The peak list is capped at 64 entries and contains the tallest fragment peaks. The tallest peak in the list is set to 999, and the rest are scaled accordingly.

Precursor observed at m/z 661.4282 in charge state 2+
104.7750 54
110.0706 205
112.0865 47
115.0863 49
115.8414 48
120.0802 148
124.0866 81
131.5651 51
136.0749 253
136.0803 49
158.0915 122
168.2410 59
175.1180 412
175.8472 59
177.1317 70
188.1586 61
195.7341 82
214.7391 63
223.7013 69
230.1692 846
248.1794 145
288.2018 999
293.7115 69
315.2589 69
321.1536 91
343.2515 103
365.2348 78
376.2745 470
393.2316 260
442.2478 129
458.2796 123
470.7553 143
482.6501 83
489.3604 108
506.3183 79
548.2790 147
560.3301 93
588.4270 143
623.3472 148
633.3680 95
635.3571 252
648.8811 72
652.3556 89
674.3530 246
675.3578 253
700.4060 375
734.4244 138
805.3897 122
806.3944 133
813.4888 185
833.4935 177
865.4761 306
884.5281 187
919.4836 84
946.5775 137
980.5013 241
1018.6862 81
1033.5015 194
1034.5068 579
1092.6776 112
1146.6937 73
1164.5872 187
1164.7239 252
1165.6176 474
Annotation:
y1: 376.2745
y2: 489.3604
y3: 588.4270
b1: 393.2316
b2: 506.3183
b3: 635.3571
b4: 734.4244
b5: 833.4935
b6: 946.5775
a1: 365.2348
Imm-Y: 136.0749
whole tag: 230.1692
Plausible peptides:
* (tmt)-YIEVVLK(tmt), probability 99%
Mods: a TMT 6/10/11-plex tag on the N-terminus and a TMT 6/10/11-plex tag on K7 | Precursor error: -0.3 ppm | Cleavages seen: 6 of 6 | Residues the ladder does not order: none

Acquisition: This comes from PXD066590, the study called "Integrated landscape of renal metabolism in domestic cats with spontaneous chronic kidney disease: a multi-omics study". The sample was taken from Felis catus. The sample: material: kidney cortex. Proteolysis was carried out with trypsin. Spectra from Orbitrap Fusion Lumos.